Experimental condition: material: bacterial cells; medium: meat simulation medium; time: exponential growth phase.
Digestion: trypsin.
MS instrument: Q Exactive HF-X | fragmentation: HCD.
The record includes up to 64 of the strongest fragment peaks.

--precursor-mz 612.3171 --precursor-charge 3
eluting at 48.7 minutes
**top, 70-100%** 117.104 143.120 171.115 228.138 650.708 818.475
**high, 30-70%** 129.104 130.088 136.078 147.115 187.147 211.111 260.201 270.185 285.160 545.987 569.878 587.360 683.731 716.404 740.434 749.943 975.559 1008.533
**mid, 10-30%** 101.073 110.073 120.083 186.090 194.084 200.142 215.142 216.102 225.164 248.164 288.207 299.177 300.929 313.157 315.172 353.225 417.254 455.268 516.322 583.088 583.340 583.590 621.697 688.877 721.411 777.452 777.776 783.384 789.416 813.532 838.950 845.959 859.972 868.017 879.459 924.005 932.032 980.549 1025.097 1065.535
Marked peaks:
mz,ion
171.12,b2
143.12,a2
136.08,immonium Y
587.36,y5
716.40,y6
270.19,b3
516.32,y4
783.38,y15^2
288.21,y2
417.25,y3
313.16,PSGA internal
216.10,SGA internal
1065.54,y9
Best match: GIVPSGASTGEYEAVELR
Chance of being right: 90%
Modifications: none
Error: +10.1 ppm
Explained intensity: 23%
Bond coverage: 8 of 17
From protein: Enolase (eno, A0A1D2K5L8)
Protein positions: 35-52
Precursor neutral mass: 1833.929 Da